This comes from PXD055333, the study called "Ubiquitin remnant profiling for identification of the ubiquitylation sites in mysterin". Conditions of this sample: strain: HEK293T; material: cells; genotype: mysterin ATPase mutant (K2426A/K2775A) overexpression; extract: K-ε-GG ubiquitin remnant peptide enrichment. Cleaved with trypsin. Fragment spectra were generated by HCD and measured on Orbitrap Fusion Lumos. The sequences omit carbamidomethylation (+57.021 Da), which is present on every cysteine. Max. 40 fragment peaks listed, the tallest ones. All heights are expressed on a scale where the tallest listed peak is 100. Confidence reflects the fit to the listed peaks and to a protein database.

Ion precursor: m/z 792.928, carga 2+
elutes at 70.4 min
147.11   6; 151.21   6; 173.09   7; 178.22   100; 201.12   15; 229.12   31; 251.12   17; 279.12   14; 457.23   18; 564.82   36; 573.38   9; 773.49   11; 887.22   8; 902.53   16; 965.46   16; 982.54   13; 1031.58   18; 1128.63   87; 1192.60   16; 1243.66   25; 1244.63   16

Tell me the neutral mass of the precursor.
Subtract 1.00728 from the m/z and multiply the result by 2: 1583.841 Da.

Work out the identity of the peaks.
147.11 [y_1], 201.12 [a_2], 229.12 [b_2], 457.23 [b_4], 564.82 [y_9 2+], 573.38 [y_4], 773.49 [y_6], 902.53 [y_7], 1031.58 [y_8], 1128.63 [y_9], 1243.66 [y_10]

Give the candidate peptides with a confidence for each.
IDIDPEETVK(+114.04)ALK
Reliability: secure

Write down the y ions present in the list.
y1, y4, y6, y7, y8, y9 and y10.

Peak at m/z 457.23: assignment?
The signal at m/z 457.23 is annotated b_4: the first 4 residues (IDID), charge 1+.